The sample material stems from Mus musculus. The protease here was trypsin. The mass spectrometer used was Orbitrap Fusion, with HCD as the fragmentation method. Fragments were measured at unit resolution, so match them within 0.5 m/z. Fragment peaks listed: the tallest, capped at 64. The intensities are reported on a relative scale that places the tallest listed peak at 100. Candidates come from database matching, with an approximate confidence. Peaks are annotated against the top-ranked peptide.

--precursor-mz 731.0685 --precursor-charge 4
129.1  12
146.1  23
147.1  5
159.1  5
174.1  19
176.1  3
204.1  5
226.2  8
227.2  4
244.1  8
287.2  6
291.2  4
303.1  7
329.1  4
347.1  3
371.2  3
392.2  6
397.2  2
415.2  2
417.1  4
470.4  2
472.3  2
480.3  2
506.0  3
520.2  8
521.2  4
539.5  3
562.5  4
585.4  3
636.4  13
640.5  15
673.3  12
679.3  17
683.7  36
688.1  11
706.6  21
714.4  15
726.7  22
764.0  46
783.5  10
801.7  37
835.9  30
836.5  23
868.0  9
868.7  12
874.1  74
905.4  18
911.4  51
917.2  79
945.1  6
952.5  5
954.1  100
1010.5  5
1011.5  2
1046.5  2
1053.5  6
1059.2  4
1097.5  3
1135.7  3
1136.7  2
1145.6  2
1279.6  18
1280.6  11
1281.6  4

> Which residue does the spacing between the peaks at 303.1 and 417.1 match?
The match is asparagine (N): gap 114.0, residue mass 114.0.

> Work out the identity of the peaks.
  204.1 y2
  291.2 y3
  392.2 y4
  952.5 y9
  1053.5 y10
  1279.6 y12
  640.5 y12^2
  868.7 y16^2
  1059.2 y19^2
  706.6 y19^3
  764.0 y21^3
  801.7 y22^3
  835.9 y23^3
  917.2 y25^3
  174.1 b1
  303.1 b2
  417.1 b3
  520.2 b4
  129.1 y1-H2O
  673.3 b6-NH3
  146.1 a1 or y3^2
  874.1 y24^3 or b8-H2O
  726.7 parent-H2O^4
  1280.6 y12 isotope

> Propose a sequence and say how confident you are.
- (ac)-MENCLGDSRHEAEKPETSENTETSGK (secure)

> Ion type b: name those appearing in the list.
b1, b2, b3 and b4.

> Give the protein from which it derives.
LIM domain and actin-binding protein 1 (Lima1, Q9ERG0), residues 161 to 186.

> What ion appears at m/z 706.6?
m/z 706.6, ion y19^3, the last 19 residues (SRHEAEKPETSENTETSGK), charge 3+.

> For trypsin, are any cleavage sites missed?
1; cleavage was missed after R9.